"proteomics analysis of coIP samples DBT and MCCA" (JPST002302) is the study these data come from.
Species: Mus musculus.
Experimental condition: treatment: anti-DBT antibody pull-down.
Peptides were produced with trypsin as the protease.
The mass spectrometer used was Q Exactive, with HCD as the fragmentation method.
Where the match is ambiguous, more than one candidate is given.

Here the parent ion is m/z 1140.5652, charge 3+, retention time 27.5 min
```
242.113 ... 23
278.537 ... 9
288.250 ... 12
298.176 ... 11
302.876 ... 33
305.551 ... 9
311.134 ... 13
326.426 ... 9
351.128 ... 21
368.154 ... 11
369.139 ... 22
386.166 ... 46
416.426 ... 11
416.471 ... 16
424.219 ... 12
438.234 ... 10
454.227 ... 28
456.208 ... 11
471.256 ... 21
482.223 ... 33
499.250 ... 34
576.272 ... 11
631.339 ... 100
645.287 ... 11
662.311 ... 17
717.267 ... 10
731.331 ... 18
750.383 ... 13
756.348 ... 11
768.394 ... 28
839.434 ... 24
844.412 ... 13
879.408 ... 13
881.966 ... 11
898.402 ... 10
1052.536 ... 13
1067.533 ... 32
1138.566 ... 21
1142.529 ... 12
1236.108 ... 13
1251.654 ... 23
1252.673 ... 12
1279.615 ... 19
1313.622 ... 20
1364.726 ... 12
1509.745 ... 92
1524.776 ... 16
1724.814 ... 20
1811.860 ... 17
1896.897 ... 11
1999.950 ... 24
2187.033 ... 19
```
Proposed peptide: [Delta:H(2)C(2)]-QSSGLYSLSSVVSVTSSSQPVTC[Carbamidomethyl]NVAHPATNTK 40%
Precursor neutral mass: 3418.674 Da
Marked peaks:
- y6, 631.34
- y7, 768.39
- y8, 839.43
- y10, 1052.54
- y12, 1313.62
- y14, 1509.75
- y17, 1811.86
- y19, 1999.95
- y24^2, 1236.11
- y25^2, 1279.62
- b2, 242.11
- b4, 386.17
- b5, 499.25
- b6, 662.31
- y7-H2O, 750.38
- b3-H2O, 311.13
- b4-H2O, 368.15
- b4-NH3, 369.14
- b5-NH3, 482.22
- b6-NH3, 645.29
- b7-H2O, 731.33
- b8-H2O, 844.41
- a5, 471.26
- internal PVT, 298.18